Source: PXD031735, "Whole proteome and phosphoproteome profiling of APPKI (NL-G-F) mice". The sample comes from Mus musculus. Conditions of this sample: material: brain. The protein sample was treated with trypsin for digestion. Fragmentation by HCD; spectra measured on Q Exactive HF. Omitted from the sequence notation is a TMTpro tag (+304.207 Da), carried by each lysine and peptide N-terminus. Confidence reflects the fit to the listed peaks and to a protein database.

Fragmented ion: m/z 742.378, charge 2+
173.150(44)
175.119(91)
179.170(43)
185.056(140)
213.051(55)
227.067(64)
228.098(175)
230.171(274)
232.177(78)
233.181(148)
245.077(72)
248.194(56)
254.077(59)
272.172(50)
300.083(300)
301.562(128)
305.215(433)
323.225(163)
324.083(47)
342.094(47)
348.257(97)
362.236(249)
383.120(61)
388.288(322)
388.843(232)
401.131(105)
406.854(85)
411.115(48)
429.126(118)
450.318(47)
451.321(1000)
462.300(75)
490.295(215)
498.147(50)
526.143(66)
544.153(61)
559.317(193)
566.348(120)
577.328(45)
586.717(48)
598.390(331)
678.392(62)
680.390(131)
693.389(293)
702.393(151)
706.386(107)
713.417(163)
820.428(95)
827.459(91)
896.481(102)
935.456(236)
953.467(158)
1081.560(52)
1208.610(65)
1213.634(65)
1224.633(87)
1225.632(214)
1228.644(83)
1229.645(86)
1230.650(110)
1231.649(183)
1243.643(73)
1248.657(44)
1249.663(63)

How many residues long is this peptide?
Residue count: 7.

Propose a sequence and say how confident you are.
GQS[Phospho]FNDK
Reliability: confident

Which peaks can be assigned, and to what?
cleaved tag (305.215); b1 (362.236); y1 (451.321); a2 (462.300); b2 (490.295); b3-H3PO4 (559.317); y2 (566.348); y3 (680.390); precursor-H3PO4^2 (693.389); b4-H3PO4 (706.386); b5-H3PO4 (820.428); y4 (827.459); y5-H3PO4 (896.481); b6-H3PO4 (935.456)